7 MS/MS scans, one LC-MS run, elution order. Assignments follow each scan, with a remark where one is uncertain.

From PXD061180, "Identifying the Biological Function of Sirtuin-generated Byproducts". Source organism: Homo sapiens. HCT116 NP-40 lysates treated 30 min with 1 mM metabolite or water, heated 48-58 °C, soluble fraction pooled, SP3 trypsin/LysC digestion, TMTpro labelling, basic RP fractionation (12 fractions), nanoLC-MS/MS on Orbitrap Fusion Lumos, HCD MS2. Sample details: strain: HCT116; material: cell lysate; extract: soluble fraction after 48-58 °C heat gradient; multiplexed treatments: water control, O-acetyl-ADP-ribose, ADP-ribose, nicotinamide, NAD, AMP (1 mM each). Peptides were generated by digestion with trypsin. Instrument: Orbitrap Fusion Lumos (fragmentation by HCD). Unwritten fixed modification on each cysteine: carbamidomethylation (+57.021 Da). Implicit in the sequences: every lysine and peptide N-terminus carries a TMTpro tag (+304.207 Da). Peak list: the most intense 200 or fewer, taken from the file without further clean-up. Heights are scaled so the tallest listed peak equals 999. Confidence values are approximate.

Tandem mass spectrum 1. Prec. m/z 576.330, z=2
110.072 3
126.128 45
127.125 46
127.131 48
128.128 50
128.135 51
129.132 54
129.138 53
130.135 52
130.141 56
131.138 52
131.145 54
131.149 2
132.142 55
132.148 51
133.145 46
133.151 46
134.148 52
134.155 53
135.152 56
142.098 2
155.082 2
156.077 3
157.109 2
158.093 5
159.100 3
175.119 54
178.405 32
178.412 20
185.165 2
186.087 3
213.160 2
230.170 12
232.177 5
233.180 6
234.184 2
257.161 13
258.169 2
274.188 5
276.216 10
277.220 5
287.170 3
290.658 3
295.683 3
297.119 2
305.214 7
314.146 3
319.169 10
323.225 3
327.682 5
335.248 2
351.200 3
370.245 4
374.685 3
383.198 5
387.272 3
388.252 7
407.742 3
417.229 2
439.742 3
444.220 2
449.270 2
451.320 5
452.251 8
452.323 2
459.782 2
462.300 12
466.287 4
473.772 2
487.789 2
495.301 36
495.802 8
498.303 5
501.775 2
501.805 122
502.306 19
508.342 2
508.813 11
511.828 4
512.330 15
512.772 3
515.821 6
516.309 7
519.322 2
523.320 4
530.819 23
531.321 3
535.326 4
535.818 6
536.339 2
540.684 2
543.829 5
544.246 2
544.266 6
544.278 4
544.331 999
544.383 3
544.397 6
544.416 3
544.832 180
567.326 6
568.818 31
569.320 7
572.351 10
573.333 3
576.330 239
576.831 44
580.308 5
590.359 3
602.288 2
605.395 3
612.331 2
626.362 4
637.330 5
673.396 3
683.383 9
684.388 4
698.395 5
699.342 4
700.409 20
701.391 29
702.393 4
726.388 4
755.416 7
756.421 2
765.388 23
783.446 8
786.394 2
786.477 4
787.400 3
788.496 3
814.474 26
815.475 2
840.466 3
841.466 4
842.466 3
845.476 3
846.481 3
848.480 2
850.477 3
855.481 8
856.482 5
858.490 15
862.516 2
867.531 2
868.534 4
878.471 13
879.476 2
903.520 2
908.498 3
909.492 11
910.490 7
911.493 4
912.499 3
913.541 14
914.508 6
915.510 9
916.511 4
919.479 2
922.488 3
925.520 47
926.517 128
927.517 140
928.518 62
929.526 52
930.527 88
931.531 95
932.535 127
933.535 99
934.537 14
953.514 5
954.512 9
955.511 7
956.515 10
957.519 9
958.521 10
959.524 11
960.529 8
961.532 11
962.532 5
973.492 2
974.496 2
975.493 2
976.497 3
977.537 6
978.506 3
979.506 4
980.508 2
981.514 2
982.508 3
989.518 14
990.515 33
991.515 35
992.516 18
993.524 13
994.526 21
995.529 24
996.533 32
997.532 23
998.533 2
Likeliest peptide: M(+15.99)QGQIVR, probability 0.90
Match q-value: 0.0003
Neutral mass: 1150.645 Da
Specificity: one end was not made by the enzyme
Residues the ladder does not order: none
Ions assigned:
- 544.33: precursor-CH4SO 2+
- 576.33: precursor 2+
- 135.15: reporter
- 130.14: reporter
- 132.14: reporter
- 131.15: reporter
- 129.13: reporter
- 175.12: y1
- 134.16: reporter
- 129.14: reporter
- 131.14: reporter
- 134.15: reporter
- 130.14: reporter
- 128.14: reporter
- 132.15: reporter
- 128.13: reporter
- 127.13: reporter
- 133.15: reporter
- 127.13: reporter
- 133.15: reporter
- 126.13: reporter
- 576.83: precursor 2+ isotope
- 701.39: b4-CH4SO
- 814.47: b5-CH4SO
- 765.39: b4
- 700.41: y6
- 913.54: b6-CH4SO
- 257.16: y2-NH3
- 878.47: b5
- 959.52: b6-H2O
- 572.35: y5
- 683.38: y6-NH3
- 960.53: b6-H2O isotope
- 452.25: b1
- 305.21: whole tag
- 516.31: b2-CH4SO
- 567.33: precursor-H2O 2+
- 977.54: b6
- 580.31: b2
- 274.19: y2
- 637.33: b3
- 158.09: y1-NH3
- 498.30: y4-NH3
- 702.39: b4-CH4SO isotope
- 684.39: y6-NH3 isotope
- 370.25: y3-NH3
- 387.27: y3
- 573.33: b3-CH4SO
- 850.48: a5
- 879.48: b5 isotope
- 157.11: y1-H2O
- 258.17: y4 2+
- 131.15: reporter
- 815.48: b5-CH4SO isotope

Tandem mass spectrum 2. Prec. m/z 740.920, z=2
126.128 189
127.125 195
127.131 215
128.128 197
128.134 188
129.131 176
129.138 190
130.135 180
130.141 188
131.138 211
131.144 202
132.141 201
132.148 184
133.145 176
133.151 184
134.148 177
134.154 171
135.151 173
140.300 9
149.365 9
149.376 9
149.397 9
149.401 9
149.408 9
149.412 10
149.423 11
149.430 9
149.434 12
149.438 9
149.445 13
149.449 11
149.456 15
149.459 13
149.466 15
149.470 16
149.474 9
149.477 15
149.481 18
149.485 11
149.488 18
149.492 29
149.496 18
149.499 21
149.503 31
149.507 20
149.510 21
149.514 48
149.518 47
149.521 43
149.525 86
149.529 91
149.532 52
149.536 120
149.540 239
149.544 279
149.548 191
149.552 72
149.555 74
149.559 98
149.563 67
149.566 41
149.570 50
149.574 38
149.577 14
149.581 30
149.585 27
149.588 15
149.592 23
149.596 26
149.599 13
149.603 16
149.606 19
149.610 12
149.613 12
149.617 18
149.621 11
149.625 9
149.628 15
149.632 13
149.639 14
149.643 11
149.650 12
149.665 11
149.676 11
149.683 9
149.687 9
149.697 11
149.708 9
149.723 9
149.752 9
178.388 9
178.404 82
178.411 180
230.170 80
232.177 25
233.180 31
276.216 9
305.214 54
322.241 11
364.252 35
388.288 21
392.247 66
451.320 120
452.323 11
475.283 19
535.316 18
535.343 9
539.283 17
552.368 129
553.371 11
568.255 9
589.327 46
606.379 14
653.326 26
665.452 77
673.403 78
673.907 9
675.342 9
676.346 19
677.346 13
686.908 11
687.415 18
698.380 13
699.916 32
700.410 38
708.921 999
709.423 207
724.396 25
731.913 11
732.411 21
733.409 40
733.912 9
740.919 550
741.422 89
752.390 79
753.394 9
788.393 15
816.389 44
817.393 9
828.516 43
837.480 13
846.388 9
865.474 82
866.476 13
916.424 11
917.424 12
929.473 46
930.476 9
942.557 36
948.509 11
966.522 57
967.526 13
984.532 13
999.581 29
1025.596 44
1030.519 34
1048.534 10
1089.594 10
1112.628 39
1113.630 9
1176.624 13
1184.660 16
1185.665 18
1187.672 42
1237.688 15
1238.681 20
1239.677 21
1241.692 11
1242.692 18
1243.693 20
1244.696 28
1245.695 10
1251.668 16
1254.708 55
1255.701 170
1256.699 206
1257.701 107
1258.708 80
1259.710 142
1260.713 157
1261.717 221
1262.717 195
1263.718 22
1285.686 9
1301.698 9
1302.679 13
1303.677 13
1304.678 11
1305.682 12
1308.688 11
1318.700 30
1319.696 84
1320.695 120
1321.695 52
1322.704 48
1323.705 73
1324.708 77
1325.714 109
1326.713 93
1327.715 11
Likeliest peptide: SM(+15.99)NYLTK, probability 0.85 / anything else, probability 0.15
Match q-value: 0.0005
Neutral mass: 1479.825 Da
Specificity: one end was not made by the enzyme
Residues the ladder does not order: none
Ions assigned:
- 708.92: precursor-CH4SO 2+
- 740.92: precursor 2+
- 127.13: reporter
- 131.14: reporter
- 709.42: precursor-CH4SO 2+ isotope
- 131.14: reporter
- 132.14: reporter
- 128.13: reporter
- 127.13: reporter
- 129.14: reporter
- 126.13: reporter
- 130.14: reporter
- 128.13: reporter
- 133.15: reporter
- 132.15: reporter
- 130.14: reporter
- 134.15: reporter
- 133.15: reporter
- 129.13: reporter
- 135.15: reporter
- 134.15: reporter
- 552.37: y2
- 451.32: y1
- 741.42: precursor 2+ isotope
- 865.47: b5-CH4SO
- 752.39: b4-CH4SO
- 665.45: y3
- 392.25: b1
- 966.52: b6-CH4SO
- 305.21: whole tag
- 589.33: b3-CH4SO
- 929.47: b5
- 816.39: b4
- 1025.60: y6-CH4SO
- 828.52: y4
- 942.56: y5
- 364.25: a1
- 1030.52: b6
- 653.33: b3
- 732.41: precursor-NH3 2+
- 475.28: b2-CH4SO
- 539.28: b2
- 788.39: a4
- 967.53: b6-CH4SO isotope
- 866.48: b5-CH4SO isotope
- 553.37: y2 isotope
- 452.32: y1 isotope
- 731.91: precursor-H2O 2+
- 1089.59: y6
- 930.48: b5 isotope
- 753.39: b4-CH4SO isotope
- 817.39: b4 isotope
- 535.34: y2-NH3

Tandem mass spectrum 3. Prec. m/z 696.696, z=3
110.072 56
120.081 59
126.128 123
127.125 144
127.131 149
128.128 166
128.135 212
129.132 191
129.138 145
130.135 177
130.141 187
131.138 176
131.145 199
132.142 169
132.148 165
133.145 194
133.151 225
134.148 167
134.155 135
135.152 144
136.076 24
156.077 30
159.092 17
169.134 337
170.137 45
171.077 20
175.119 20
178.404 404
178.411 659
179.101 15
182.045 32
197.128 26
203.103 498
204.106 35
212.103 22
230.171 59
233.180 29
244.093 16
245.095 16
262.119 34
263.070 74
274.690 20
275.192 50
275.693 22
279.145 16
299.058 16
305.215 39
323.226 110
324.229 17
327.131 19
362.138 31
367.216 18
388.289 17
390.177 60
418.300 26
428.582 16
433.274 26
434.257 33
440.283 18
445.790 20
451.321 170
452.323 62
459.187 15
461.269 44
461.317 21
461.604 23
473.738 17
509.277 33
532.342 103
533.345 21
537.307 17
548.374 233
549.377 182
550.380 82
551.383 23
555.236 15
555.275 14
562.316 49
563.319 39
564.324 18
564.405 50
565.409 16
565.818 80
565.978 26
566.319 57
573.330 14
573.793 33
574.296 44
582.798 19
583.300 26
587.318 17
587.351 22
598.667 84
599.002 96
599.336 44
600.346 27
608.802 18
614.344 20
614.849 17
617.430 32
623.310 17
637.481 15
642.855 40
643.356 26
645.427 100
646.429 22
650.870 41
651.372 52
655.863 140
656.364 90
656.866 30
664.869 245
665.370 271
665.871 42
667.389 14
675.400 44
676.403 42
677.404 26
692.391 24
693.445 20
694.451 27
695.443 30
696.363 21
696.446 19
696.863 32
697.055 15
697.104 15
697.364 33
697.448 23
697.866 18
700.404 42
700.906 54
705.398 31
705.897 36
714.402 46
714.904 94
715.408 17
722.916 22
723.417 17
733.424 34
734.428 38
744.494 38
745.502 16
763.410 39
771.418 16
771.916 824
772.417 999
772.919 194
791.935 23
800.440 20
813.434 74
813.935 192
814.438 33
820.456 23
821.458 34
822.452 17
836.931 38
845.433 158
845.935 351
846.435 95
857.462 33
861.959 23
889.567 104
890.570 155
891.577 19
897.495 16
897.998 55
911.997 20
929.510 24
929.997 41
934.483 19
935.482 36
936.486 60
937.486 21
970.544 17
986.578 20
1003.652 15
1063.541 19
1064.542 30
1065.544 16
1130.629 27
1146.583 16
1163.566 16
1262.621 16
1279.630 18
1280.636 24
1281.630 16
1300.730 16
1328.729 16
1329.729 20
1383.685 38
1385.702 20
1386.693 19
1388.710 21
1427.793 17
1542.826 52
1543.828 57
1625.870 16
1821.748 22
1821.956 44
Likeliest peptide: RPLWESGPTVDM(+15.99)PVPS, probability 0.99
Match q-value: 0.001
Neutral mass: 2087.066 Da
Specificity: one end was not made by the enzyme
Residues the ladder does not order: P2-E5, P13-V14, P15-S16
Ions assigned:
- 772.42: b11 2+ isotope
- 771.92: b11 2+
- 203.10: y2
- 665.37: b9 2+ isotope
- 664.87: b9 2+
- 133.15: reporter
- 128.14: reporter
- 131.15: reporter
- 133.15: reporter
- 772.92: b11 2+ 2nd isotope
- 129.13: reporter
- 130.14: reporter
- 130.14: reporter
- 131.14: reporter
- 132.14: reporter
- 134.15: reporter
- 128.13: reporter
- 132.15: reporter
- 845.43: b12 2+
- 127.13: reporter
- 129.14: reporter
- 135.15: reporter
- 127.13: reporter
- 655.86: b9-H2O 2+
- 134.16: reporter
- 126.13: reporter
- 656.36: b9-H2O 2+ isotope
- 565.82: b7 2+
- 566.32: b7 2+ isotope
- 1543.83: b11 isotope
- 1542.83: b11
- 714.40: b10 2+
- 665.87: b9 2+ 2nd isotope
- 305.22: whole tag
- 705.90: b10-H2O 2+ isotope
- 204.11: y2 isotope
- 705.40: b10-H2O 2+
- 362.14: int(VDM(+15.99))
- 656.87: b9-H2O 2+ 2nd isotope
- 1130.63: b7
- 461.32: b1
- 986.58: b5
- 1329.73: b9 isotope
- 614.34: b8 2+
- 934.48: b14-H2O 2+
- 1427.79: b10
- 614.85: b8 2+ isotope
- 537.31: b6 2+
- 159.09: W immonium
- 1300.73: a9
- 1328.73: b9
- 1625.87: b12-CH4SO

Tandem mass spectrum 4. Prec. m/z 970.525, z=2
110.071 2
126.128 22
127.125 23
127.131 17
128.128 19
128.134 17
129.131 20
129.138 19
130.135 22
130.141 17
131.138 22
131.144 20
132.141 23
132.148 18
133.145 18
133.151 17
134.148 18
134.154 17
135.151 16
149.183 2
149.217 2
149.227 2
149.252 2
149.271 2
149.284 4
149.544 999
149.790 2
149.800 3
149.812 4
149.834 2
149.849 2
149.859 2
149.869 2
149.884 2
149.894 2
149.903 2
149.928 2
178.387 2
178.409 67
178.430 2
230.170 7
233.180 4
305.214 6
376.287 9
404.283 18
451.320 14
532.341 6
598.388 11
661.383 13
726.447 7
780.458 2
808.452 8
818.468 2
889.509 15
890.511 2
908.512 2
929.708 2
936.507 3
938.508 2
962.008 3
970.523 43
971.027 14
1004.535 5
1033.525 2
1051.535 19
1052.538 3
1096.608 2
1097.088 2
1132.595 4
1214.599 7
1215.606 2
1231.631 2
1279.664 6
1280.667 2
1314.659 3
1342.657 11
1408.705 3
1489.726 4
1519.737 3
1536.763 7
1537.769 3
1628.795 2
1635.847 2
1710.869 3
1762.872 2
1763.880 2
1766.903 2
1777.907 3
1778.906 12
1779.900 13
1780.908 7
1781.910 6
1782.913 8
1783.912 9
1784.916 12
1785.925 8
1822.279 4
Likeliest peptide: VQEFQDYQFK, probability 0.90
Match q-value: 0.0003
Neutral mass: 1939.035 Da
Specificity: one end was not made by the enzyme
Residues the ladder does not order: none
Ions assigned:
- 970.52: precursor 2+
- 127.13: reporter
- 132.14: reporter
- 130.14: reporter
- 126.13: reporter
- 131.14: reporter
- 129.13: reporter
- 131.14: reporter
- 128.13: reporter
- 1051.54: b6
- 129.14: reporter
- 133.15: reporter
- 404.28: b1
- 134.15: reporter
- 132.15: reporter
- 134.15: reporter
- 130.14: reporter
- 133.15: reporter
- 127.13: reporter
- 128.13: reporter
- 135.15: reporter
- 889.51: y4
- 451.32: y1
- 971.03: precursor 2+ isotope
- 661.38: b3
- 598.39: y2
- 1342.66: b8
- 376.29: a1
- 808.45: b4
- 1536.76: y9
- 1214.60: b7
- 726.45: y3
- 305.21: whole tag
- 1279.66: y7
- 532.34: b2
- 1004.54: y5
- 1132.60: y6
- 1489.73: b9
- 1052.54: b6 isotope
- 962.01: precursor-NH3 2+
- 1519.74: y9-NH3
- 936.51: b5
- 1408.71: y8
- 1314.66: a8
- 1537.77: y9 isotope
- 1280.67: y7 isotope
- 1215.61: b7 isotope
- 780.46: a4
- 908.51: a5
- 1033.53: b6-H2O
- 890.51: y4 isotope

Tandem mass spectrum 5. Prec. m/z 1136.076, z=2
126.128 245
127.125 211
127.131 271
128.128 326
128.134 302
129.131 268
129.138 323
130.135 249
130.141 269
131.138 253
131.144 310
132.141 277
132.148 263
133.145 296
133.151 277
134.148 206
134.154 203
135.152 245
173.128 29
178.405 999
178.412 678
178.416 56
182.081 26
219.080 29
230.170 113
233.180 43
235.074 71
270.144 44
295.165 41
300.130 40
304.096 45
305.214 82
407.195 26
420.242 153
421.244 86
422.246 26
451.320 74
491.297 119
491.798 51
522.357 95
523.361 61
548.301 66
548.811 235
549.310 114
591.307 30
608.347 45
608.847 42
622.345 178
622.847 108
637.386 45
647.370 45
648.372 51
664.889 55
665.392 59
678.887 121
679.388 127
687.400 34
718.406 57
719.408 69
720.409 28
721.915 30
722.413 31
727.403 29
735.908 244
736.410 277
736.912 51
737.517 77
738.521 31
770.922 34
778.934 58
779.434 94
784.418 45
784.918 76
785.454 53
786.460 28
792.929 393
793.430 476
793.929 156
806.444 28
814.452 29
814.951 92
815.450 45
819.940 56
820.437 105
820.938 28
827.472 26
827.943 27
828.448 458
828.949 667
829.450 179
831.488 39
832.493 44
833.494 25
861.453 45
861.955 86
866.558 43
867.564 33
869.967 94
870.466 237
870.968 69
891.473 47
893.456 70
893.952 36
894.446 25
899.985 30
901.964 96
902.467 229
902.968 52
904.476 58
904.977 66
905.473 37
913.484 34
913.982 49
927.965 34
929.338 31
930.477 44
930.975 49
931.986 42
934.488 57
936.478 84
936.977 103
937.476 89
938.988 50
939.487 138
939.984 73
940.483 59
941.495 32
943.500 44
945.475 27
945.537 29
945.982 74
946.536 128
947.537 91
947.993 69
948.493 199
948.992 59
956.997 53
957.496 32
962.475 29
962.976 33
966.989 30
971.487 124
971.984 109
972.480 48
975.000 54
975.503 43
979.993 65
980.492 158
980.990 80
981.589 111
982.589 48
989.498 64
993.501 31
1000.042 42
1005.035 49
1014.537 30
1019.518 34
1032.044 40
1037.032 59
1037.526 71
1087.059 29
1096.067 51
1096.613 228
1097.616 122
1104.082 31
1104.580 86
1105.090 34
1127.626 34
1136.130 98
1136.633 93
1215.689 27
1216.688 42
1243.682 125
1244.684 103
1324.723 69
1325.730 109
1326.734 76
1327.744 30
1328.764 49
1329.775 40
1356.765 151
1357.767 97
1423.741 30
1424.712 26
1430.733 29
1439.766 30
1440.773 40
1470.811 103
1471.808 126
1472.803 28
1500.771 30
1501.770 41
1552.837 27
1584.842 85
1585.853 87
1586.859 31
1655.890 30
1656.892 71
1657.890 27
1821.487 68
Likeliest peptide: KEDDFLNNAM(+15.99)SSLY, probability 0.99
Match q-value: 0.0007
Neutral mass: 2270.137 Da
Specificity: one end was not made by the enzyme
Residues the ladder does not order: none
Ions assigned:
- 828.95: b9 2+ isotope
- 793.43: b8 2+ isotope
- 828.45: b9 2+
- 792.93: b8 2+
- 128.13: reporter
- 129.14: reporter
- 131.14: reporter
- 128.13: reporter
- 133.15: reporter
- 133.15: reporter
- 736.41: b7 2+ isotope
- 132.14: reporter
- 127.13: reporter
- 130.14: reporter
- 129.13: reporter
- 132.15: reporter
- 131.14: reporter
- 130.14: reporter
- 135.15: reporter
- 126.13: reporter
- 735.91: b7 2+
- 1096.61: b4
- 127.13: reporter
- 134.15: reporter
- 134.15: reporter
- 829.45: b9 2+ 2nd isotope
- 980.49: b12-NH3 2+
- 793.93: b8 2+ 2nd isotope
- 1356.77: b6
- 1471.81: b7 isotope
- 1243.68: b5
- 1097.62: b4 isotope
- 981.59: b3
- 820.44: b9-NH3 2+ isotope
- 1470.81: b7
- 1244.68: b5 isotope
- 936.98: b11-H2O 2+ isotope
- 1357.77: b6 isotope
- 901.96: b10 2+
- 937.48: b11-H2O 2+ 2nd isotope
- 1585.85: b8 isotope
- 1584.84: b8
- 936.48: b11-H2O 2+
- 305.21: whole tag
- 980.99: b12-NH3 2+ isotope
- 737.52: b1
- 784.92: b8-NH3 2+ isotope
- 1037.53: b13-NH3 2+ isotope
- 893.46: b10-NH3 2+
- 979.99: b12-H2O 2+
- 1037.03: b13-NH3 2+
- 819.94: b9-NH3 2+
- 736.91: b7 2+ 2nd isotope
- 1328.76: a6
- 982.59: b3 isotope
- 784.42: b8-NH3 2+
- 866.56: b2
- 295.17: y2
- 300.13: int(NNA)
- 1329.78: a6 isotope
- 893.95: b10-NH3 2+ isotope
- 867.56: b2 isotope
- 738.52: b1 isotope
- 1104.08: precursor-CH4SO 2+
- 1586.86: b8 2nd isotope
- 1655.89: b9
- 1472.80: b7 2nd isotope
- 820.94: b9-NH3 2+ 2nd isotope
- 1215.69: a5
- 945.48: b11 2+
- 182.08: y1
- 894.45: b10-NH3 2+ 2nd isotope

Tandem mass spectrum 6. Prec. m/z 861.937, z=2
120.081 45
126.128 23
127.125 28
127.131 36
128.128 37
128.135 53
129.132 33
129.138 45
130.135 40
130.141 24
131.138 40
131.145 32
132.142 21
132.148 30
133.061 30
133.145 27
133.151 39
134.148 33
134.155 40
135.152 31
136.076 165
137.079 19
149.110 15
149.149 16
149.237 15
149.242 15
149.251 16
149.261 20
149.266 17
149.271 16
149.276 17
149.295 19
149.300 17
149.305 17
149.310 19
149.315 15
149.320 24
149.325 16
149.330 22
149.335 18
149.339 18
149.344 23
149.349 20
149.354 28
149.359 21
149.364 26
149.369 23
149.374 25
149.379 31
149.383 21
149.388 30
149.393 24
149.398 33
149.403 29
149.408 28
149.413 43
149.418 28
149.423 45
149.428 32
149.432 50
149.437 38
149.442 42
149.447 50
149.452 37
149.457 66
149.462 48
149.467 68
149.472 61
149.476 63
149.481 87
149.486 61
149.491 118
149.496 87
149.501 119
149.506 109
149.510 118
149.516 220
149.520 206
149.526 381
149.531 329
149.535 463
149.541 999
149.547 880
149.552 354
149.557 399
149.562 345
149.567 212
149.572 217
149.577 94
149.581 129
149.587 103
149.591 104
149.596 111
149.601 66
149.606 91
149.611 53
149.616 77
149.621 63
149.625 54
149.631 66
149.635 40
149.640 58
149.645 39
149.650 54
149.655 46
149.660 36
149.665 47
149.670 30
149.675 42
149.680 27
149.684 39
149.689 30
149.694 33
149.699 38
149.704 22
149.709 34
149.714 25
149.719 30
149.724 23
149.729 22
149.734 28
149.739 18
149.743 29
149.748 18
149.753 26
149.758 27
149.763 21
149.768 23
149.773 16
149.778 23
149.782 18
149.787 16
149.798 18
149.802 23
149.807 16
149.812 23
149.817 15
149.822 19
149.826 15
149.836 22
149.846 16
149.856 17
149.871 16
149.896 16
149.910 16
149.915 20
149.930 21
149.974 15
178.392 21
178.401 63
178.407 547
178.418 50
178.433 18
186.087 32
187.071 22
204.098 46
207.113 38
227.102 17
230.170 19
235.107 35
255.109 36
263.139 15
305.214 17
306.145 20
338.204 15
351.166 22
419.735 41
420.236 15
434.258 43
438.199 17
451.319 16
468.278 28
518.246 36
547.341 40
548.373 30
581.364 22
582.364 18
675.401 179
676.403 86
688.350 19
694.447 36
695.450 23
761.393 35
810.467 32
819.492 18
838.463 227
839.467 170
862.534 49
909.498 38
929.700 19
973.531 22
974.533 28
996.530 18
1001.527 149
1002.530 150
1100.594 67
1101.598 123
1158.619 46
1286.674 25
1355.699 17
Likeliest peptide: ELQYYVGQSFAN, probability 0.60 / anything else, probability 0.40
Neutral mass: 1721.859 Da
Ions assigned:
- 838.46: b4
- 675.40: b3
- 839.47: b4 isotope
- 136.08: Y immonium
- 1002.53: b5 isotope
- 1001.53: b5
- 676.40: b3 isotope
- 1100.59: b6
- 128.14: reporter
- 204.10: y2
- 129.14: reporter
- 120.08: F immonium
- 434.26: b1
- 131.14: reporter
- 547.34: b2
- 130.14: reporter
- 134.16: reporter
- 133.15: reporter
- 128.13: reporter
- 127.13: reporter
- 129.13: reporter
- 134.15: reporter
- 186.09: y2-H2O
- 810.47: a4
- 131.15: reporter
- 135.15: reporter
- 132.15: reporter
- 127.13: reporter
- 974.53: a5 isotope
- 133.15: reporter
- 130.14: reporter
- 126.13: reporter
- 973.53: a5
- 187.07: y2-NH3
- 351.17: y3
- 132.14: reporter
- 137.08: Y immonium isotope
- 305.21: whole tag
- 438.20: y4

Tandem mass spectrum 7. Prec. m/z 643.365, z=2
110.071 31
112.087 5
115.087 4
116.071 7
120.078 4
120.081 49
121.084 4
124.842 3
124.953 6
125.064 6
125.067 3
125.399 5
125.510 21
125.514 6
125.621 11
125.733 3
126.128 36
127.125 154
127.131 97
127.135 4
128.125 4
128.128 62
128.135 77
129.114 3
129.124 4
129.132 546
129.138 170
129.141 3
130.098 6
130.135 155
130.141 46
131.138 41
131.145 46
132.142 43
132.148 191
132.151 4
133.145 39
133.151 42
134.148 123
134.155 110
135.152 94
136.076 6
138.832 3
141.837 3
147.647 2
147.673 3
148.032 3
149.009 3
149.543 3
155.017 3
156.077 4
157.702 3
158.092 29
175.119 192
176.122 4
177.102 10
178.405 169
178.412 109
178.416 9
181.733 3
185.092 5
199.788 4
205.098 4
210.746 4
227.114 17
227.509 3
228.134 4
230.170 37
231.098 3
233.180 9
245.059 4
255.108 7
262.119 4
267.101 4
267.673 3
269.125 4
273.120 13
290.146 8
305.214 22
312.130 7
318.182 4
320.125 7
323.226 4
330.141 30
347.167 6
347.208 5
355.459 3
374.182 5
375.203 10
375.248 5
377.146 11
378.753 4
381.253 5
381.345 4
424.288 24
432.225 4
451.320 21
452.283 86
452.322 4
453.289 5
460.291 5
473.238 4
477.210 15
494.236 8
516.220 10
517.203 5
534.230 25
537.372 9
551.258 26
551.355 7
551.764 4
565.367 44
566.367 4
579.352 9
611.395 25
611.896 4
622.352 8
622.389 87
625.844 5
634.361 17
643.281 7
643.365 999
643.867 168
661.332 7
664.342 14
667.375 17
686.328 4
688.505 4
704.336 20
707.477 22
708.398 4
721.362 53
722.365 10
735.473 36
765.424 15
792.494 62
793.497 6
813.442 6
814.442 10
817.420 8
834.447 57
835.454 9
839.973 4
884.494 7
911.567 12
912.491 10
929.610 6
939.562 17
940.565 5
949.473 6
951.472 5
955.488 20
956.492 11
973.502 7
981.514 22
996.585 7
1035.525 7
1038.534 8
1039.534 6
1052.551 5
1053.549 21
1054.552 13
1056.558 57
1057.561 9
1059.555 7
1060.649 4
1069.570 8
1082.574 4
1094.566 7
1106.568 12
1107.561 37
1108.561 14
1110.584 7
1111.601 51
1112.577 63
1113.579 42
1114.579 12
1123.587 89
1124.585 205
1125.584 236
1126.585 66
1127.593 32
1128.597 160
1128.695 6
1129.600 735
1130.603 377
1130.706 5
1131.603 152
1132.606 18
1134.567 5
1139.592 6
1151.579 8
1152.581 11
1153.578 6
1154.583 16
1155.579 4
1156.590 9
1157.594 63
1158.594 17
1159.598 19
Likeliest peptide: FIGIGFGDR, probability 0.99
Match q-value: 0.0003
Neutral mass: 1284.715 Da
Specificity: one end was not made by the enzyme
Residues the ladder does not order: none
Ions assigned:
- 643.37: precursor 2+
- 129.13: reporter
- 175.12: y1
- 132.15: reporter
- 129.14: reporter
- 643.87: precursor 2+ isotope
- 130.14: reporter
- 127.13: reporter
- 134.15: reporter
- 134.16: reporter
- 127.13: reporter
- 135.15: reporter
- 622.39: b3
- 452.28: b1
- 128.14: reporter
- 792.49: b5
- 128.13: reporter
- 834.45: y8
- 721.36: y7
- 120.08: F immonium
- 131.15: reporter
- 130.14: reporter
- 565.37: b2
- 132.14: reporter
- 133.15: reporter
- 131.14: reporter
- 133.15: reporter
- 735.47: b4
- 126.13: reporter
- 330.14: y3-NH3
- 158.09: y1-NH3
- 551.26: y5
- 534.23: y5-NH3
- 424.29: a1
- 305.21: whole tag
- 707.48: a4
- 704.34: y7-NH3
- 634.36: precursor-H2O 2+
- 939.56: b6
- 477.21: y4-NH3
- 664.34: y6
- 273.12: y2-NH3
- 911.57: a6
- 377.15: int(GFGD)
- 375.20: int(GIGF)
- 722.37: y7 isotope
- 537.37: a2
- 835.45: y8 isotope
- 817.42: y8-NH3
- 290.15: y2
- 494.24: y4
- 996.59: b7
- 320.13: int(FGD)
- 347.17: y3
- 793.50: b5 isotope
- 940.57: b6 isotope
- 453.29: b1 isotope
- 112.09: R-NH3 immonium
- 128.13: reporter
- 228.13: int(GIG)
- 127.14: reporter
- 262.12: int(GFG)
- 132.15: reporter
- 318.18: int(IGF)
- 176.12: y1 isotope
- 566.37: b2 isotope
- 121.08: F immonium isotope
- 129.12: reporter
- 129.14: reporter
- 129.11: R immonium